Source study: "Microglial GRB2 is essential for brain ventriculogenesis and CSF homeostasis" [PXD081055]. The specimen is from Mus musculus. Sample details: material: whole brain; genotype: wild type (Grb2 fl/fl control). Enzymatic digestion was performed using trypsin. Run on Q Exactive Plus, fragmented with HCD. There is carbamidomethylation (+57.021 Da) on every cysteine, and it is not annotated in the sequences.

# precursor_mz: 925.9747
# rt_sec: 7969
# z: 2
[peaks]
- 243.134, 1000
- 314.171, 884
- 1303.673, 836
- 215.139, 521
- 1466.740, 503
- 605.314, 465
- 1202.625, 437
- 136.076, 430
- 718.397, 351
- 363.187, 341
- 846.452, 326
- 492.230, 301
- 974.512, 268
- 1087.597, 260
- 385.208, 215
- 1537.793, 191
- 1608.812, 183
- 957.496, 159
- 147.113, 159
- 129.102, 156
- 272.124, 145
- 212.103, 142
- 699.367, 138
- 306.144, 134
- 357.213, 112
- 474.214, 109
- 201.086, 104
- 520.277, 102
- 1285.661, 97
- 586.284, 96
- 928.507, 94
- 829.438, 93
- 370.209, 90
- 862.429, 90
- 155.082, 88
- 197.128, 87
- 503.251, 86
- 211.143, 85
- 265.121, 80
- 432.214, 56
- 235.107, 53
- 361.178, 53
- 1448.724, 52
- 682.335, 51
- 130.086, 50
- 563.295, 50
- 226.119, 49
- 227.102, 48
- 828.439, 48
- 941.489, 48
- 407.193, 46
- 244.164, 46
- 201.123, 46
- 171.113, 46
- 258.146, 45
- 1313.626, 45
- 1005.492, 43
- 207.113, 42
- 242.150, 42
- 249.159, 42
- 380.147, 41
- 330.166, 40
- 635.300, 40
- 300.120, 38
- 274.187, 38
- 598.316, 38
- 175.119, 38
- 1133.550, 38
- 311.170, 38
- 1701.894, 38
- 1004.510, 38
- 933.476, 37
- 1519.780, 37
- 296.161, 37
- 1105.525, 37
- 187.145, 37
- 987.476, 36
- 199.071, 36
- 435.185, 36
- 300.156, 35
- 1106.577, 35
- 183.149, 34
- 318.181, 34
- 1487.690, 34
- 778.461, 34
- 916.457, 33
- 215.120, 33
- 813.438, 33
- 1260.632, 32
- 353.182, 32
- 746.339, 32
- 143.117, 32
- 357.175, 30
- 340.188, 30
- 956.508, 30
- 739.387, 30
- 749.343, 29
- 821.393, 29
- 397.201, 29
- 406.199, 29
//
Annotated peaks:
m/z 243.134: b(2)
m/z 314.171: b(3)
m/z 1303.673: y(11)
m/z 215.139: a(2)
m/z 1466.740: y(12)
m/z 605.314: y(5)
m/z 1202.625: y(10)
m/z 136.076: immonium Y
m/z 718.397: y(6)
m/z 363.187: y(3)
m/z 846.452: y(7)
m/z 492.230: y(4)
m/z 974.512: y(8)
m/z 1087.597: y(9)
m/z 385.208: b(4)
m/z 1608.812: y(14)
m/z 957.496: y(8)-NH3
m/z 147.113: y(1)
m/z 129.102: y(1)-H2O
m/z 272.124: int. EAA
m/z 306.144: int. AAY
m/z 357.213: a(4)
m/z 474.214: y(4)-H2O
m/z 201.086: int. EA
m/z 1285.661: y(11)-H2O
m/z 370.209: int. LQQ
m/z 235.107: int. AY
m/z 1448.724: y(12)-H2O
m/z 130.086: y(1)-NH3
m/z 828.439: y(7)-H2O
m/z 407.193: int. AAYT
m/z 258.146: y(2)-H2O
m/z 1005.492: b(9)
m/z 207.113: int. AY-CO
m/z 242.150: int. LQ
m/z 380.147: int. YTD
m/z 330.166: int. TDL
m/z 1133.550: b(10)
m/z 296.161: b(3)-H2O
m/z 987.476: b(9)-H2O
m/z 435.185: int. EAAY
m/z 746.339: b(7)-H2O
m/z 357.175: int. DLQ
m/z 956.508: y(8)-H2O
Best hit: LEAAYTDLQQILESEK
Conf.: firm, 99%
Alternative assignments: none
Molecular formula: C81H131N19O30 | Calculated monoisotopic mass: 1849.9309 Da | Error: +2.1 ppm | Share of listed intensity explained: 76% | Cleavages seen: 13 of 15 | Organism: Mus musculus | Measured neutral mass: 1849.935 Da | Order not fixed by the main ion series: L1-E2, S14-E15